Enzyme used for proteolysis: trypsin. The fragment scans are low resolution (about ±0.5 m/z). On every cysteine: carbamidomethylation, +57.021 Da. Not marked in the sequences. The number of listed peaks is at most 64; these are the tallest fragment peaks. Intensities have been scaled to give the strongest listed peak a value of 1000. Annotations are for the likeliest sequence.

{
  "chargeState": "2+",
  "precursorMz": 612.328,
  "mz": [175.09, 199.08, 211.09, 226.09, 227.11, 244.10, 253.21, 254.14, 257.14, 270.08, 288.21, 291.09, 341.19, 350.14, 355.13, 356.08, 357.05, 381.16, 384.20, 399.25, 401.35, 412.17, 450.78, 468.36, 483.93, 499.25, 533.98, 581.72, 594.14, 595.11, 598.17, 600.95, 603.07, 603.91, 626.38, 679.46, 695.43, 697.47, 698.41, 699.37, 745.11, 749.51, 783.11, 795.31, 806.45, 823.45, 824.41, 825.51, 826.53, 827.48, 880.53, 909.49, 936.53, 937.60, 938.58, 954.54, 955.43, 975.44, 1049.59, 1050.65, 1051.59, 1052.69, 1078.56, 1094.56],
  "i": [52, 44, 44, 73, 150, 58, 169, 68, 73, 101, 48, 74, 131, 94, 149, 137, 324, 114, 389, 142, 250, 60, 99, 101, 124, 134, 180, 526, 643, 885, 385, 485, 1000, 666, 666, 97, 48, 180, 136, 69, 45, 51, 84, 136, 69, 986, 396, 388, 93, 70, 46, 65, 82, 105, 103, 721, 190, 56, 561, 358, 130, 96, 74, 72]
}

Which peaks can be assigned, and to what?
175.09: y1
253.21: b2-NH3
381.16: b3-H2O
384.20: y3-NH3
399.25: b3
401.35: y3
603.07: prec-H2O++
626.38: y5
679.46: y6-H2O
695.43: b6
697.47: y6
806.45: b7-NH3
823.45: b7
824.41: b7 isotope
825.51: y7
826.53: y7 isotope
936.53: y8-H2O
954.54: y8
955.43: y8 isotope
1049.59: b9
1050.65: b9 isotope

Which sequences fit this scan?
IREQAPQPER
ID confidence: 0.99

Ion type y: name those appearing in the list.
y1, y3, y5, y6, y7 and y8.